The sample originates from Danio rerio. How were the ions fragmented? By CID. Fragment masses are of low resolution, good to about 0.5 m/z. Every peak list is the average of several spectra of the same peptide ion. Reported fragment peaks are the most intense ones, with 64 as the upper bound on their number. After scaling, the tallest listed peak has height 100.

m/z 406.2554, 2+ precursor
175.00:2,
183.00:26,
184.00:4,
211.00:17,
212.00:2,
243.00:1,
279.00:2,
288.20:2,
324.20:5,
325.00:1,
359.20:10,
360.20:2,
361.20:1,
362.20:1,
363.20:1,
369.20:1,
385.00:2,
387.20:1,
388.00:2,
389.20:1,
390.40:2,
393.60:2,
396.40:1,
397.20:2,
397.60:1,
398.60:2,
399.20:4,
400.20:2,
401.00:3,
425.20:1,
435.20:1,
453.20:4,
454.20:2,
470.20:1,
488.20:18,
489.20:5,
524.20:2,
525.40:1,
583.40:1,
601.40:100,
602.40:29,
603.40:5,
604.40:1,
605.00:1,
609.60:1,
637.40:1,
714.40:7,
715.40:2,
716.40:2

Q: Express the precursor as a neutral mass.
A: 810.496 Da, from (m/z − 1.00728) × 2.

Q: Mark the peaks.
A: 175.00 -> y1+ +R, 288.20 -> y2+ +I, 359.20 -> y3+ +A, 488.20 -> y4+ +E, 601.40 -> y5+ +L, 714.40 -> y6+ +I, 211.00 -> b2+ +PI, 324.20 -> b3+ +L, 453.20 -> b4+ +E, 524.20 -> b5+ +A, 183.00 -> a2+, 397.20 -> p-H2O++, 360.20 -> y3+ 13C, 489.20 -> y4+ 13C, 602.40 -> y5+ 13C, 715.40 -> y6+ 13C

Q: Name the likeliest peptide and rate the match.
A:
- PILEAIR (confidence 99%)

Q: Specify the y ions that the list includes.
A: y1, y2, y3, y4, y5 and y6.

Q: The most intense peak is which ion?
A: It is y5+ at m/z 601.40: the last 5 residues (LEAIR), charge 1+.